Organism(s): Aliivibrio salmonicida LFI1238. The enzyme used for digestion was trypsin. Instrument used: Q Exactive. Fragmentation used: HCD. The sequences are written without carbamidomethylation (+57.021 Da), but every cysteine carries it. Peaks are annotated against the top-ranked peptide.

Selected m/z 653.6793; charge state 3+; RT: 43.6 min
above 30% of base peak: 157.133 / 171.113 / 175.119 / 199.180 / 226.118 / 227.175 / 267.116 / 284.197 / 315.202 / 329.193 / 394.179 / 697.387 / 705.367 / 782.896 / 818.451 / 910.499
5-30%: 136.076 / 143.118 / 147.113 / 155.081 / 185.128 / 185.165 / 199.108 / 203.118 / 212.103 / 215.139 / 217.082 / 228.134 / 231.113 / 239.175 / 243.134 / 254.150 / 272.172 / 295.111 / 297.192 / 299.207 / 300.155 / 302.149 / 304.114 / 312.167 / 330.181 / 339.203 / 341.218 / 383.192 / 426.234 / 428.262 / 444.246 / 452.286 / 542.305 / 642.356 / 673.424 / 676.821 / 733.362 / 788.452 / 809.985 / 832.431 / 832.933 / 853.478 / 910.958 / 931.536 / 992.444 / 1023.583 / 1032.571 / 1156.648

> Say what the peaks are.
175.119: y1 +R | 329.193: y3 +PG | 428.262: y4 +V | 542.305: y5 +N | 705.367: y6 +Y | 818.451: y7 +L | 931.536: y8 +I | 1156.648: y10 +PQ | 185.128: b2 +AI | 312.167: y3-NH3 | 254.150: b3-H2O | 383.192: b4-H2O | 157.133: a2 | 304.114: internal SES | 339.203: internal PQI | 452.286: internal PQIL | 136.076: immonium Y

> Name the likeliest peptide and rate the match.
AISESTDVPQILYNVPGR
Estimated confidence: 99%

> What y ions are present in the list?
y1, y3, y4, y5, y6, y7, y8 and y10.